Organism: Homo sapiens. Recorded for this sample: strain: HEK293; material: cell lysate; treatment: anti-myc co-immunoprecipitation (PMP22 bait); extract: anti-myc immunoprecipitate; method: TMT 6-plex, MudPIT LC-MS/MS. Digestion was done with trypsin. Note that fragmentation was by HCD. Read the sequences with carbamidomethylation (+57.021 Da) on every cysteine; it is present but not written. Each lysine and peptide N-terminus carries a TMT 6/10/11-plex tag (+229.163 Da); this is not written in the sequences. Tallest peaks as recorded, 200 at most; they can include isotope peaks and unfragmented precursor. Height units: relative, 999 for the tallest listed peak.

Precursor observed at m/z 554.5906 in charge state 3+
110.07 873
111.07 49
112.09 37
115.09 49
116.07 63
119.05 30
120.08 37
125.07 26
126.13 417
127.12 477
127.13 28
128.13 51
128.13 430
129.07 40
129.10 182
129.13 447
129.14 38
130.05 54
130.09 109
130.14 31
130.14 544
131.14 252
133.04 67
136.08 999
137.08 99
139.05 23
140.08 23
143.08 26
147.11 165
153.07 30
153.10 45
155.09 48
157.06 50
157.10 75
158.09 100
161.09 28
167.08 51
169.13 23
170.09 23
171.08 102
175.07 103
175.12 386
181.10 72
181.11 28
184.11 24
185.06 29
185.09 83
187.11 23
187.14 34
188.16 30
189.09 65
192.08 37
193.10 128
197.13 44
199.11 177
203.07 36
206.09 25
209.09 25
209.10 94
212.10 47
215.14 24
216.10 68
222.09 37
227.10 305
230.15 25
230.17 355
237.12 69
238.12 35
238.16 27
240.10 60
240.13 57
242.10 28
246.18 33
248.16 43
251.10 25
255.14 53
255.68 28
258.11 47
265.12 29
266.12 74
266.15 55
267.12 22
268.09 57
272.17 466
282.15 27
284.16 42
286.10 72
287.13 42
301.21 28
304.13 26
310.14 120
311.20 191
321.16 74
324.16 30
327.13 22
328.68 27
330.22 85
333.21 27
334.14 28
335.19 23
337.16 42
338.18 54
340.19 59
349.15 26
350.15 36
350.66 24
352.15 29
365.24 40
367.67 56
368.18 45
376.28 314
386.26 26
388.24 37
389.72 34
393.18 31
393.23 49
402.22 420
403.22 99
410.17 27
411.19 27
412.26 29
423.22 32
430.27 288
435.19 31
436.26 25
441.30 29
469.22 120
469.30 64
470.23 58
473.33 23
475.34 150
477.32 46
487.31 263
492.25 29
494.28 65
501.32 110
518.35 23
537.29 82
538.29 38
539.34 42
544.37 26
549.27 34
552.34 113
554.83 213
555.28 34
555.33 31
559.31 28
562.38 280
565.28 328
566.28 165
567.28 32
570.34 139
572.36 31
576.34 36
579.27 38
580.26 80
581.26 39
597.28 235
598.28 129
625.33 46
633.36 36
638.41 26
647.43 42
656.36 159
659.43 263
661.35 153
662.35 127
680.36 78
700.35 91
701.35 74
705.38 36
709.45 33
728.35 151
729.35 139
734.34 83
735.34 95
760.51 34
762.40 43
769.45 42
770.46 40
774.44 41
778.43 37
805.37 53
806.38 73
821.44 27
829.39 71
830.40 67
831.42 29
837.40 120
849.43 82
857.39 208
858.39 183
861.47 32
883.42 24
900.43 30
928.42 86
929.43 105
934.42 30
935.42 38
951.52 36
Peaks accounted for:
110.07  immonium H
111.07  immonium H isotope
112.09  immonium R-NH3
126.13  reporter
127.12  reporter
127.13  reporter
128.13  reporter
128.13  reporter
129.13  reporter
129.14  reporter
130.14  reporter
130.14  reporter
131.14  reporter
136.08  immonium Y
137.08  immonium Y isotope
158.09  y1-NH3+
175.12  y1+
230.17  tag ion
321.16  y2-NH3+
337.16  int AHQ
338.18  y2+
367.67  y5++
368.18  y5++ isotope
402.22  b2+
403.22  b2+ isotope
469.22  y3+
470.23  y3+ isotope
537.29  a3+
538.29  a3+ isotope
565.28  b3+
566.28  b3+ isotope
579.27  y4-H2O+
580.26  y4-NH3+
581.26  y4-NH3+ isotope
597.28  y4+
598.28  y4+ isotope
700.35  a4+
701.35  a4+ isotope
728.35  b4+
729.35  b4+ isotope
734.34  y5+
805.37  y6+
829.39  a5+
830.40  a5+ isotope
857.39  b5+
858.39  b5+ isotope
900.43  a6+
928.42  b6+
934.42  y7+
Candidate peptides:
- GDYYEAHQMYR: 99%
Mass error: -0.4 ppm
Cleavages seen: 9 of 10
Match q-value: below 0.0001
Protein: Golgi to ER traffic protein 4 homolog (GET4, Q7L5D6)
Residues the ladder does not order: G1-D2